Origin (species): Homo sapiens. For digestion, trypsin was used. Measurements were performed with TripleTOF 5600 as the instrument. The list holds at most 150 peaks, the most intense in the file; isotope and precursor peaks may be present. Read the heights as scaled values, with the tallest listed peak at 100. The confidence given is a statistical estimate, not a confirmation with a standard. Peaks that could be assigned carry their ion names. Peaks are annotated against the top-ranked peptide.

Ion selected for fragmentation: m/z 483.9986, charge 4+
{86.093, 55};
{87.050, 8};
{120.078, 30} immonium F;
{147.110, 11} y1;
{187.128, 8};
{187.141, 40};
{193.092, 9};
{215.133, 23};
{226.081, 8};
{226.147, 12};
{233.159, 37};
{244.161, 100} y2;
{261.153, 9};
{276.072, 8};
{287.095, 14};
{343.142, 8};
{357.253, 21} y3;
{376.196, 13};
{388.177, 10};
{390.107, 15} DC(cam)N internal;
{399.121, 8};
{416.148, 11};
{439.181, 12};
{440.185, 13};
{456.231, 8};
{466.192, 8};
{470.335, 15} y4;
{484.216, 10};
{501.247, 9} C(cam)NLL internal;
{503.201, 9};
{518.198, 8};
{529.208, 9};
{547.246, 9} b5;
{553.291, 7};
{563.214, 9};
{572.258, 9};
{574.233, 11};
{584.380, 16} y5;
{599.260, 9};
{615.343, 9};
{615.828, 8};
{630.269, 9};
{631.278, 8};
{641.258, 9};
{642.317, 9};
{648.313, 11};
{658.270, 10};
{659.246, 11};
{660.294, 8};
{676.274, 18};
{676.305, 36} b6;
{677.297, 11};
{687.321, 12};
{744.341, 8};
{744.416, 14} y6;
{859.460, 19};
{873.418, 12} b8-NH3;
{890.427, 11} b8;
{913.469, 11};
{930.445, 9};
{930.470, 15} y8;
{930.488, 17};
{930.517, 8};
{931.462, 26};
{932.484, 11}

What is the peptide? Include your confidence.
FLDGNELTLADC(cam)NLLPK
Certainty: 0.99

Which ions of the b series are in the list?
b5, b6 and b8.

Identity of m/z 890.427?
For m/z 890.427, the assignment is b8: the first 8 residues (FLDGNELT), charge 1+.

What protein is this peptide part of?
Chloride intracellular channel protein 1 (CLIC1, O00299), residues 167 to 183.

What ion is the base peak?
mz=244.161; ion=y2; description=the last 2 residues (PK), charge 1+